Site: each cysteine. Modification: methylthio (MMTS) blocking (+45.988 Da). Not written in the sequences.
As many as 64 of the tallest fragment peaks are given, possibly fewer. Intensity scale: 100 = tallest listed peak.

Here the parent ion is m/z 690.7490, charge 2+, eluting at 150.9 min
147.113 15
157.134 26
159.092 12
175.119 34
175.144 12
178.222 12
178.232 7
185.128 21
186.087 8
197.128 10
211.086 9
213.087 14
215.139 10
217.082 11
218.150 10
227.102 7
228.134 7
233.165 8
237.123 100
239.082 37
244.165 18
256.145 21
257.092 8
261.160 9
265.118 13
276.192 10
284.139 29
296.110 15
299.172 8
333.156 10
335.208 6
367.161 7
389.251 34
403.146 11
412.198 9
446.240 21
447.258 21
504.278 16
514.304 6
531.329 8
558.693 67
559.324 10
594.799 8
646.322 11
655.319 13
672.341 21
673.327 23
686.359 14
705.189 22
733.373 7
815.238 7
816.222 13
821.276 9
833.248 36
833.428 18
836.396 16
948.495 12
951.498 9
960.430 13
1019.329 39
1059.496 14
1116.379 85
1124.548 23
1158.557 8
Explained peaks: y1 (147.113) | immonium W (159.092) | a2 (237.123) | b2 (265.118) | y2 (296.110) | int PWQ (412.198) | y8 2+ (558.693) | y5 (705.189) | y6-H2O (815.238) | y6-NH3 (816.222) | int PWQCME (821.276) | y6 (833.248) | y7 (1019.329) | y8 (1116.379)
Putative IDs:
- TYPWQCMECK, probability 99%
Modified residues: only the fixed ones; Theoretical neutral mass: 1379.4841 Da; Explained intensity: 38%; Cleavages seen: 6 of 9; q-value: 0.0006; From protein: PHD finger protein 10 (Phf10, Q9D8M7); Position in protein: 424-433; Organism: Mus musculus; Observed mass: 1379.483 Da; Residues whose order the peaks leave open: T1-Y2, C6-E8

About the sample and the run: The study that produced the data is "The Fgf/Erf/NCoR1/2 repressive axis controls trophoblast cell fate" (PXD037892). Biological source: Mus musculus. Sample conditions: strain: TSGFP trophoblast stem cell line; material: trophoblast stem cells; genotype: Tbl1x-3xFlag overexpression; treatment: PD0325901; dose: 3 µM; extract: anti-FLAG co-immunoprecipitation of nuclear extract, on-bead digest; method: Orbitrap Fusion Lumos. The protease used was trypsin. Frag. method: HCD.